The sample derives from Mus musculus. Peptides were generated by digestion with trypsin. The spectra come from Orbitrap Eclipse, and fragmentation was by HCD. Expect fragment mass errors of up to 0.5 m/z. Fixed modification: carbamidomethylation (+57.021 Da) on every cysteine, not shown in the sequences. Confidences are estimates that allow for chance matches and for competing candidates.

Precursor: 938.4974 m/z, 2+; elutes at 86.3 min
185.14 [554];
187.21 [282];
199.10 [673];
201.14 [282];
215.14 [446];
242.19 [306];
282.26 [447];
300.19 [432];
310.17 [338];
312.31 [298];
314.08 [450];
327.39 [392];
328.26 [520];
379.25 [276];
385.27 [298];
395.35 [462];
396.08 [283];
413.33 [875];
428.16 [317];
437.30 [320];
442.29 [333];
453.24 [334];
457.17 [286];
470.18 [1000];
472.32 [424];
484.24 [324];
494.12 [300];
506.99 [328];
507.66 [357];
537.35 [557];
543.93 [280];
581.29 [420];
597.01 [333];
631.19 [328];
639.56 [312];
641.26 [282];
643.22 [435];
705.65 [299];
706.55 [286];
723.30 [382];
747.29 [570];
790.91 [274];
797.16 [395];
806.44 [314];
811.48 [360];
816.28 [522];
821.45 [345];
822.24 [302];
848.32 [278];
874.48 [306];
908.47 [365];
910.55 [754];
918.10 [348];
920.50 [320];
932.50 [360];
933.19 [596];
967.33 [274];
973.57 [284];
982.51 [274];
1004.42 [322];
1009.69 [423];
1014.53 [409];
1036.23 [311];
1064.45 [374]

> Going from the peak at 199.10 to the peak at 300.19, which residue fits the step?
Gap: 101.09 | Match: threonine (T) | Residue mass: 101.05

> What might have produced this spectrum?
VVTLVEDPGGSVWGVAYK
Match confidence: 99%

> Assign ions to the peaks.
b2 199.10
b3 300.19
y2 310.17
a4 385.27
b4 413.33
y5 537.35
b6 641.26
y6 723.30
b9 910.55

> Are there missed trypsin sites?
No missed sites.

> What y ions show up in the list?
y2, y5 and y6.

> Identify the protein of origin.
Putative glutathione-specific gamma-glutamylcyclotransferase 2 (Chac2, Q9CQG1), residues 49 to 66.